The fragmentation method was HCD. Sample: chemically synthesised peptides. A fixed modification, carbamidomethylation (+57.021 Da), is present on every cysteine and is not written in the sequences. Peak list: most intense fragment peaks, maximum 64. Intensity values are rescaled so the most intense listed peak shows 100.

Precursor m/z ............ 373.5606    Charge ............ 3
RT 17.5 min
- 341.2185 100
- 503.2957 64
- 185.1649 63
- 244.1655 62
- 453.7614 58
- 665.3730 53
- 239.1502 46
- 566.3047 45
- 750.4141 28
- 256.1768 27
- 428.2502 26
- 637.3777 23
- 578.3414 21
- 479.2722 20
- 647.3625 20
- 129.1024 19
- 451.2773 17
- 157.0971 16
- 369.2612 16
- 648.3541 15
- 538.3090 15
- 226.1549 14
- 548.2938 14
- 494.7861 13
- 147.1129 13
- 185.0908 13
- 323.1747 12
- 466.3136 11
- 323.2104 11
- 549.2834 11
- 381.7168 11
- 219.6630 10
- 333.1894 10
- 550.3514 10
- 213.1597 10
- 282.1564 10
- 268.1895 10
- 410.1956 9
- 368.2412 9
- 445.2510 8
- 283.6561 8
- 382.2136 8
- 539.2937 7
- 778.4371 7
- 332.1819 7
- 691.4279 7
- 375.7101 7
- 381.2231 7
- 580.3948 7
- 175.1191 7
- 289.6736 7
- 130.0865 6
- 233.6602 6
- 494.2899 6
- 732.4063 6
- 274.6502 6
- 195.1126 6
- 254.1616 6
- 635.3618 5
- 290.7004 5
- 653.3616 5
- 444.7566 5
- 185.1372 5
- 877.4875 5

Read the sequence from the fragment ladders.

The precursor sits at m/z 373.5606 with charge 3+, so the neutral mass is 1117.660 Da.

The y ions, taken from the C-terminus, build up from water plus a proton (19.018):
y1 147.1129: +128.0951 = K
y2 244.1655: +97.0526 = P
y3 341.2185: +97.0530 = P
y4 428.2502: +87.0317 = S
y6 653.3616: +225.1114 = a mass that would fit P + Q
y7 750.4141: +97.0525 = P
Taking the last y ion from MH+ leaves 368.25 = an unassigned stretch

b ions: N-terminus first, starting mass one proton (1.007):
b2 213.1597: +212.1524 = a mass that would fit L/I + V
b3 369.2612: +156.1015 = R
b4 466.3136: +97.0524 = P
b6 691.4279: +225.1143 = a mass that would fit P + Q

From these steps alone: [212.1524 Da]RP[225.1143 Da]SPPK.

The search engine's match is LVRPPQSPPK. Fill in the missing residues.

LV accounts for the 212.1524 gap (calc. 212.152).
PQ accounts for the 225.1143 gap (calc. 225.111).
Peptide mass: 1117.661 Da (calculated).

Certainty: confident
Fragment assignments:
m/z 341.2185: y3
m/z 503.2957: y9++
m/z 185.1649: a2
m/z 244.1655: y2
m/z 453.7614: y8++
m/z 750.4141: y7
m/z 256.1768: VR internal
m/z 428.2502: y4
m/z 479.2722: RPPQ internal
m/z 129.1024: y1-H2O
m/z 157.0971: SP-CO internal
m/z 369.2612: b3
m/z 226.1549: y2-H2O
m/z 494.7861: y9-NH3++
m/z 147.1129: y1
m/z 185.0908: SP internal
m/z 466.3136: b4
m/z 323.2104: y3-H2O
m/z 213.1597: b2
m/z 445.2510: y8-NH3++
m/z 691.4279: b6
m/z 375.7101: y7++
m/z 381.2231: b7-NH3++
m/z 130.0865: y1-NH3
m/z 233.6602: b4++
m/z 494.2899: y9-H2O++
m/z 732.4063: y7-H2O
m/z 195.1126: PP internal
m/z 254.1616: RP internal
m/z 653.3616: y6
m/z 444.7566: y8-H2O++